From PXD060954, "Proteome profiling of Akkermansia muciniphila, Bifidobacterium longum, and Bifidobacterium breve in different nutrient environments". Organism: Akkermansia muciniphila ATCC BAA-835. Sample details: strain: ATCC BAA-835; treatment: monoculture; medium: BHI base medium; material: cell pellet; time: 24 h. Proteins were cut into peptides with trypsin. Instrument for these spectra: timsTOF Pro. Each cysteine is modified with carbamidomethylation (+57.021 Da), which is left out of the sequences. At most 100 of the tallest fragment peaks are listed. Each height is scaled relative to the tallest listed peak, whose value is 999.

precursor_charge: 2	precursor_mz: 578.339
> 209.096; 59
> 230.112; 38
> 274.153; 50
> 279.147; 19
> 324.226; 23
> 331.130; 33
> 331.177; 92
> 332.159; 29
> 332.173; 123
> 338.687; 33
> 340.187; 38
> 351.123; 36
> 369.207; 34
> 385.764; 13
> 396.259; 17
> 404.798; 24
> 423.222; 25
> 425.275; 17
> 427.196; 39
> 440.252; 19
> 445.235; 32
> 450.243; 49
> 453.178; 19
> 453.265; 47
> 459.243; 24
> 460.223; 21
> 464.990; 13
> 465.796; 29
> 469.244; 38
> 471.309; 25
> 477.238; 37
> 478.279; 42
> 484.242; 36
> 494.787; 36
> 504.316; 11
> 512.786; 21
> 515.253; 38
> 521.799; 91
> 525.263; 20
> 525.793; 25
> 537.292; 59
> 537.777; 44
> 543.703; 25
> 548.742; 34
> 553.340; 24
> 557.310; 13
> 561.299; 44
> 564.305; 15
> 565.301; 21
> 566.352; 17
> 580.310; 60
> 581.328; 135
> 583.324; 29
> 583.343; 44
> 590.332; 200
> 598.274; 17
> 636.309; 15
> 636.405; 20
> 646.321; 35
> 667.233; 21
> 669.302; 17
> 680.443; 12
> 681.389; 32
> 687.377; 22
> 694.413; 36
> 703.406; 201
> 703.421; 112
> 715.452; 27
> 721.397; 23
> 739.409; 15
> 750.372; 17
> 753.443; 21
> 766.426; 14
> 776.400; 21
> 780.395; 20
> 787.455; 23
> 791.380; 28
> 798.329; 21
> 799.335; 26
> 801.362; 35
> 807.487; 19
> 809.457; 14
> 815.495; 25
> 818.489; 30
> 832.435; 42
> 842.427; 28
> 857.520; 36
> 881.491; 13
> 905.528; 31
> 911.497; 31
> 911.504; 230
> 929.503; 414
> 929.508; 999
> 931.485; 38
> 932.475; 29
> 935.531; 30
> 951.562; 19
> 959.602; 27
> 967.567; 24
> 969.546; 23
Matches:
#1 IIPEILQW(ox)K | leaning, 75%
Observed mass: 1154.663 Da
Annotation: b3 = 324.226; y2-H2O = 331.177; y2-NH3 = 332.159; internal-IPE = 340.187; a4 = 425.275; b4 = 453.265; y3-NH3 = 460.223; y3 = 477.238; y8-H2O++ = 512.786; y8++ = 521.799; b5 = 566.352; internal-PEILQ = 581.328; y4 = 590.332; y5 = 703.421; b7 = 807.487; y6 = 832.435; y7-H2O = 911.497; y7 = 929.508